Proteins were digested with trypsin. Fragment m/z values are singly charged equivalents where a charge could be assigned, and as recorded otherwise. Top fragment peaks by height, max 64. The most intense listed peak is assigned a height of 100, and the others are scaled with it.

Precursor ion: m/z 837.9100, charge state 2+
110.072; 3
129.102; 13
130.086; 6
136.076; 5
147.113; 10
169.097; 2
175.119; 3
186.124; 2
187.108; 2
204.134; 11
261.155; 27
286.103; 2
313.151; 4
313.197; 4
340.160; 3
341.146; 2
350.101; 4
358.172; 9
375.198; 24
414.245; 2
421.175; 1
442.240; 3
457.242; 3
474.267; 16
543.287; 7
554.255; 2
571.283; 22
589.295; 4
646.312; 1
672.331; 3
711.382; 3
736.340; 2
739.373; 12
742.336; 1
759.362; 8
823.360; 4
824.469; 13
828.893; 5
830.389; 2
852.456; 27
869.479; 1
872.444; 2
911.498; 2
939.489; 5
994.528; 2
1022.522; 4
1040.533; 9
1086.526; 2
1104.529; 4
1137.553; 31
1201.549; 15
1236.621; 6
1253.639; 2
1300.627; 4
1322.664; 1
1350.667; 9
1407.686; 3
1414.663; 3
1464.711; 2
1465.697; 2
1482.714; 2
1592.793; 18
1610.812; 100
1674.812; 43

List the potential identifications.
VGREEPAISM(ox)DVNGGK
Confidence in the match: confident

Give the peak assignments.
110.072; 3 ?
129.102; 13 a(2)
130.086; 6 y(1)-17
136.076; 5 ?
147.113; 10 y(1)
169.097; 2 int(PA)
175.119; 3 ?
186.124; 2 y(2)-18
187.108; 2 y(2)-17
204.134; 11 y(2)
261.155; 27 y(3)
286.103; 2 ?
313.151; 4 ?
313.197; 4 b(3)
340.160; 3 ?
341.146; 2 ?
350.101; 4 int(SM(ox)D)
358.172; 9 y(4)-17
375.198; 24 y(4)
414.245; 2 a(4)
421.175; 1 ?
442.240; 3 b(4)
457.242; 3 y(5)-17
474.267; 16 y(5)
543.287; 7 a(5)
554.255; 2 b(5)-17
571.283; 22 b(5)
589.295; 4 y(6)
646.312; 1 ?
672.331; 3 y(7)-64
711.382; 3 a(7)
736.340; 2 ?
739.373; 12 b(7)
742.336; 1 ?
759.362; 8 y(8)-64
823.360; 4 y(8)
824.469; 13 ?
828.893; 5 ?
830.389; 2 ?
852.456; 27 b(8)
869.479; 1 ?
872.444; 2 y(9)-64
911.498; 2 a(9)
939.489; 5 b(9)
994.528; 2 ?
1022.522; 4 b(10)-64
1040.533; 9 y(11)-64
1086.526; 2 b(10)
1104.529; 4 y(11)
1137.553; 31 b(11)-64
1201.549; 15 b(11)
1236.621; 6 b(12)-64
1253.639; 2 ?
1300.627; 4 b(12)
1322.664; 1 ?
1350.667; 9 b(13)-64
1407.686; 3 b(14)-64
1414.663; 3 b(13)
1464.711; 2 b(15)-64
1465.697; 2 ?
1482.714; 2 ?
1592.793; 18 ?
1610.812; 100 ?
1674.812; 43 precursor